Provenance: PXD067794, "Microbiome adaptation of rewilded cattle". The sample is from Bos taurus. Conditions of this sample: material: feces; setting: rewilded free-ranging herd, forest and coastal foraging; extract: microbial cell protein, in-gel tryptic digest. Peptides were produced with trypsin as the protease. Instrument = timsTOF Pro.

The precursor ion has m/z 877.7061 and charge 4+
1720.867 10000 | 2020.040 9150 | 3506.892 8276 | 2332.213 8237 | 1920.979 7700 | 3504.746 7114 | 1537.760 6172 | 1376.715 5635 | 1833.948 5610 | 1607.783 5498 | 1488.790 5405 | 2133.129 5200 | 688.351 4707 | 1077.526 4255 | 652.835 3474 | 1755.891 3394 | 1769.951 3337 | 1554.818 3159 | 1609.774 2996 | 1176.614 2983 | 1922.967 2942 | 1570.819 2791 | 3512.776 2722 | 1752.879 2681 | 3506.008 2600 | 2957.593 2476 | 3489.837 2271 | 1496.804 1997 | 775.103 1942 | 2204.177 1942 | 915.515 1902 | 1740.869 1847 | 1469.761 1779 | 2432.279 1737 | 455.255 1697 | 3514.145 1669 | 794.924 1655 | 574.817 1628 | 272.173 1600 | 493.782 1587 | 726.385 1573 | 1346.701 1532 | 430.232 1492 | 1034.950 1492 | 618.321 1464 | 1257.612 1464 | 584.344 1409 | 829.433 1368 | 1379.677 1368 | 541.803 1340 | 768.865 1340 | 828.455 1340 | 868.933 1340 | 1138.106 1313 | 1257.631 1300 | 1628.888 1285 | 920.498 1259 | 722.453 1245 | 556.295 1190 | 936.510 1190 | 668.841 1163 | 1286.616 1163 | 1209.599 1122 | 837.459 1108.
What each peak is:
272.173 → y2 +PR
936.510 → y9
668.841 → y13^2
768.865 → y15^2 +EA
1607.783 → y16 +A
1720.867 → y17 +L
1833.948 → y18 +L
1920.979 → y19 +S
2020.040 → y20 +V
2133.129 → y21 +L
2204.177 → y22 +A
1138.106 → y23^2 +A
2332.213 → y24 +G
920.498 → y28^3
1077.526 → b10
1176.614 → b11 +V
652.835 → b13^2 +GA
688.351 → b14^2 +A
1488.790 → b15 +L
1570.819 → b16-NH3
829.433 → b17-NH3^2
1769.951 → b18-H2O
Proposed peptide: YRAGSLTAQEVGAALVSLLAEAEAEAARPGAPDPR (good)
Formula: C151H247N45O51
Calculated monoisotopic mass: 3506.8118 Da
Precursor mass error: -4.7 ppm
Matched intensity: 48%
Bonds covered: 15 of 34
Observed mass: 3506.795 Da